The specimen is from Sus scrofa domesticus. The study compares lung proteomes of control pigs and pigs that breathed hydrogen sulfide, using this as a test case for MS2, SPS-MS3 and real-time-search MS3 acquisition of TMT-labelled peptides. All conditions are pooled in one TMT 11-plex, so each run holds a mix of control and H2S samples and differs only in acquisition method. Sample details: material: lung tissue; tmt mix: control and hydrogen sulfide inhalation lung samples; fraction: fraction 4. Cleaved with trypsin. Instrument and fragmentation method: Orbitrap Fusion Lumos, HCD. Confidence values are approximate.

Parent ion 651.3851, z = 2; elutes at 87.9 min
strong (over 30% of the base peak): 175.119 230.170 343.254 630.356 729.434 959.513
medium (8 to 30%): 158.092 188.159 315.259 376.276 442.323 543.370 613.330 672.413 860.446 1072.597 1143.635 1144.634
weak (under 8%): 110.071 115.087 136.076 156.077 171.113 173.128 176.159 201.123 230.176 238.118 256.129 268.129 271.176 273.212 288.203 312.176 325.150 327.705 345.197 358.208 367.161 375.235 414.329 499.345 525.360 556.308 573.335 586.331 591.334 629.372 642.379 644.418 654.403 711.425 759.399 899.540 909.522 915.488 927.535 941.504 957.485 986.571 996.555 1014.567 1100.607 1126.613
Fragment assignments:
175.119 y1 +R
288.203 y2 +L
375.235 y3 +S
573.335 y5 +PT
630.356 y6 +G
759.399 y7 +E
860.446 y8 +T
959.513 y9 +V
343.254 b1 +[TMT6plex]-I
442.323 b2 +V
543.370 b3 +T
672.413 b4 +E
729.434 b5 +G
927.535 b7 +PT
1014.567 b8 +S
158.092 y1-NH3
271.176 y2-NH3
358.208 y3-NH3
556.308 y5-NH3
613.330 y6-NH3
941.504 y9-H2O
525.360 b3-H2O
654.403 b4-H2O
711.425 b5-H2O
909.522 b7-H2O
996.555 b8-H2O
315.259 a1
414.329 a2
644.418 a4
899.540 a7
986.571 a8
642.379 precursor-H2O^2+
173.128 internal VT-CO
201.123 internal VT
238.118 internal GPT-H2O
256.129 internal GPT
230.170 cleaved tag
Plausible peptides:
  [TMT6plex]-IVTEGPTSLR (prob. 99%)
Mass error: +0.2 ppm; Explained intensity: 74%; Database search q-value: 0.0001; Order not shown by the fragments: P6-T7